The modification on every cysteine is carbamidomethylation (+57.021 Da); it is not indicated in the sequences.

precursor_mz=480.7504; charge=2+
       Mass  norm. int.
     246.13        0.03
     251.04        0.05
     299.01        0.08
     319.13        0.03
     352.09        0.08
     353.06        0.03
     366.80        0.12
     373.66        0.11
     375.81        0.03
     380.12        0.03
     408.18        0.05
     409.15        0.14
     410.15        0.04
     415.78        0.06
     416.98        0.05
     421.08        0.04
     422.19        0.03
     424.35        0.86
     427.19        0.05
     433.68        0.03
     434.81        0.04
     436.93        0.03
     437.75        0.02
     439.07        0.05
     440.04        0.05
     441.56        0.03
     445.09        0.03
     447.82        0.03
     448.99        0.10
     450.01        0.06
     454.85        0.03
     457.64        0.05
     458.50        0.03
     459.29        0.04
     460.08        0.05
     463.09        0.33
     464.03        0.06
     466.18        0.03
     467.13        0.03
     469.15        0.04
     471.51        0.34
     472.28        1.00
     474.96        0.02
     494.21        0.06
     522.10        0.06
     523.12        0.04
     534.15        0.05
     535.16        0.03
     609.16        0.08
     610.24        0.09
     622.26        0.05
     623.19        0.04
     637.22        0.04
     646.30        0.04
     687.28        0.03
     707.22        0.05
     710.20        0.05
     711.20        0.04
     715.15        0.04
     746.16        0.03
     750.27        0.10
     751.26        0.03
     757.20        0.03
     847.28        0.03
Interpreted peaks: 494.21 (y4) | 622.26 (y5) | 750.27 (y6) | 424.35 (y7^2+) | 467.13 (b4) | 687.28 (b6) | 471.51 (parent-18^2+) | 751.26 (y6 iso1)
Likeliest peptide: IPQQGM[Dioxidation]VR (0.90)
Matched intensity: 28%
From protein: Phage shock protein C (pspC, P0AFN4)
Species: Escherichia coli
Precursor neutral mass: 959.486 Da
Order not fixed by the main ion series: G5-M6, V7-R8

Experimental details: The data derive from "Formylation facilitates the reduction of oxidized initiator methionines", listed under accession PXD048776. Sample source (organism): Escherichia coli. Conditions of this sample: method: C18 nanoLC, Orbitrap Fusion Lumos, positive mode, DDA CID. The digesting enzyme was trypsin. Peptide fragmentation: CID. Fragment tolerance: 0.5 m/z.